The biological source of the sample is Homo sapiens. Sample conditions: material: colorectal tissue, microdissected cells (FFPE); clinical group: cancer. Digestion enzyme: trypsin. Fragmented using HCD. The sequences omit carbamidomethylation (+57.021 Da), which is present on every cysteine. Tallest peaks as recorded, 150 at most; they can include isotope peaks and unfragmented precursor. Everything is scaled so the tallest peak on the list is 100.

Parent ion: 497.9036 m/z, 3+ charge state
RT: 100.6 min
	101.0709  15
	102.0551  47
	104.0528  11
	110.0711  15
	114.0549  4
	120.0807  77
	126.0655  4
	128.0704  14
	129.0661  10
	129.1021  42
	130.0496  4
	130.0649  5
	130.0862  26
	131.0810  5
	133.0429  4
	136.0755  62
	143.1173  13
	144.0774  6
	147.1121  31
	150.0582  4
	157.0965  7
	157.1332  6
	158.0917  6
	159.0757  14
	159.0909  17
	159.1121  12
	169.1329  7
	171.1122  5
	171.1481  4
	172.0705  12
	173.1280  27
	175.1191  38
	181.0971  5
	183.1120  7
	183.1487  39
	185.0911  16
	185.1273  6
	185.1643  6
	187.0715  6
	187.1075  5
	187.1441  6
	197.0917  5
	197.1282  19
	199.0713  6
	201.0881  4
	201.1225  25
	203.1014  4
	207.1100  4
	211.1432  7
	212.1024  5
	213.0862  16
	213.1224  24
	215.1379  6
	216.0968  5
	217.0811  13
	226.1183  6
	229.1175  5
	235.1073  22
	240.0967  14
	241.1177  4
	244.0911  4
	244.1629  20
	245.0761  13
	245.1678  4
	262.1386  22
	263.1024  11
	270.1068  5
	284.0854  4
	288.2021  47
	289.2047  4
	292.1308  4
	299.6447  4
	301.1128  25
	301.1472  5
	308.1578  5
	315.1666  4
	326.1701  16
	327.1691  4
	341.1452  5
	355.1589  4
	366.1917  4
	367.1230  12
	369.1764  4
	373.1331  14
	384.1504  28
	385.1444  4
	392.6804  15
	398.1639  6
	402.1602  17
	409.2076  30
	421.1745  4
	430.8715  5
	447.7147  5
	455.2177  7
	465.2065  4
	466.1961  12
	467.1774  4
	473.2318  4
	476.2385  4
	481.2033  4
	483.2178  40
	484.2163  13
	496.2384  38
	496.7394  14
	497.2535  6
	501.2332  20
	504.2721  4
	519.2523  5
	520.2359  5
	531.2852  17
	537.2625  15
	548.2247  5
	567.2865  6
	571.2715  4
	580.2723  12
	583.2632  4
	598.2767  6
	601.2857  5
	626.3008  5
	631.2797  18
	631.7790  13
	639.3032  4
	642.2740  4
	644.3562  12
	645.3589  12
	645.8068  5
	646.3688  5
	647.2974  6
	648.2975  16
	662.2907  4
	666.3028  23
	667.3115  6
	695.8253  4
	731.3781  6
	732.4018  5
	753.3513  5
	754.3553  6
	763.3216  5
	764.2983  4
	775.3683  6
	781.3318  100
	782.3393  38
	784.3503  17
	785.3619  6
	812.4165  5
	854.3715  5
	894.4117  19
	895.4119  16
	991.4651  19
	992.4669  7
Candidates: {"NGETVPIDEQFDK": "99%"}
Mods: none
Formula: C64H98N16O25
Protein's organism: Homo sapiens
Order taken from the database: N1-G2
Interpreted peaks: Imm-Q 101.0709; Imm-E 102.0551; Imm-F 120.0807; y1-H2O 129.1021; y1-NH3 130.0862; a2 144.0774; y1 147.1121; b2 172.0705; y2 262.1386; b3-NH3 284.0854; b3 301.1128; int. PID 326.1701; int. DEQ 373.1331; b4-H2O 384.1504; b4 402.1602; y3 409.2076; y7²⁺ 447.7147; a5 473.2318; b5-H2O 483.2178; b5-H2O+i 484.2163; y8²⁺ 496.2384; y8²⁺+i 496.7394; b5 501.2332; y4-H2O 519.2523; y4-NH3 520.2359; y4 537.2625; b6-H2O 580.2723; b6 598.2767; y5-H2O 648.2975; y5 666.3028; y5+i 667.3115; y6-H2O 763.3216; y6-NH3 764.2983; y6 781.3318; y6+i 782.3393; y7 894.4117; y7+i 895.4119; y8 991.4651; y8+i 992.4669